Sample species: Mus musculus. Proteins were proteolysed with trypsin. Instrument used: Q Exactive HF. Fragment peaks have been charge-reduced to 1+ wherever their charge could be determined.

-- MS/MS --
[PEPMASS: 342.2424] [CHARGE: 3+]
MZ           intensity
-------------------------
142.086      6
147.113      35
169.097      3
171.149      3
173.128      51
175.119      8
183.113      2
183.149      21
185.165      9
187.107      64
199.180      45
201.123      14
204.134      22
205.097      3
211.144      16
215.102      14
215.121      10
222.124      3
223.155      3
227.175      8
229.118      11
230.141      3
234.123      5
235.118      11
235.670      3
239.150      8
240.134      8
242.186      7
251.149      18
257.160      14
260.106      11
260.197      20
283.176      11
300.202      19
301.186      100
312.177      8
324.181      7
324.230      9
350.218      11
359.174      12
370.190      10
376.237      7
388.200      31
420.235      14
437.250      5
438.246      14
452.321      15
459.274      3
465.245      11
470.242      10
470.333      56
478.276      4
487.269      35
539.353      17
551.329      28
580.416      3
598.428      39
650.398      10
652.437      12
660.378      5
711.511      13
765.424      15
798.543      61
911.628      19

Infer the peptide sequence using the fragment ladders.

The neutral mass of the precursor (m/z 342.2424, 3+) is 1023.705 Da.

The y series is read from the C-terminus and starts from water plus a proton (19.018):
y1 147.113: +128.095 = K
y2 260.197: +113.084 = L/I
y4 470.333: +210.136 = a gap that could be L/I + P
y5 598.428: +128.095 = K
y6 711.511: +113.083 = L/I
y7 798.543: +87.032 = S
y8 911.628: +113.085 = L/I
Intact peptide (MH+) less the final y ion: 113.08 = L/I

b series, N-terminal residue first, counted from a proton (1.007):
b2 227.175: +226.168 = tentatively L/I + L/I
b? 652.437: +425.262 = a gap (residues unknown)
The gap from the last b ion to the whole peptide (MH+, less water) is 354.27, which corresponds to a gap (residues unknown)

Across the two ladders, b 652.437 to the complement of y 470.333: 97.05 = P
Across the two ladders, b 652.437 to the complement of y 260.197: 113.09 = L/I

Sequence matched: IISLKPIIK (theoretical mass 1023.706 Da). The steps do not tell L from I, so the letters chosen there are not shown by the ladders.

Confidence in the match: 99%
Interpreted peaks: 798.543: y7, 470.333: y4, 199.180: a2, 598.428: y5, 147.113: y1, 260.197: y2, 911.628: y8, 452.321: y4-H2O, 711.511: y6, 652.437: b6, 324.230: int. PII, 227.175: b2, 242.186: y2-H2O, 235.670: y4++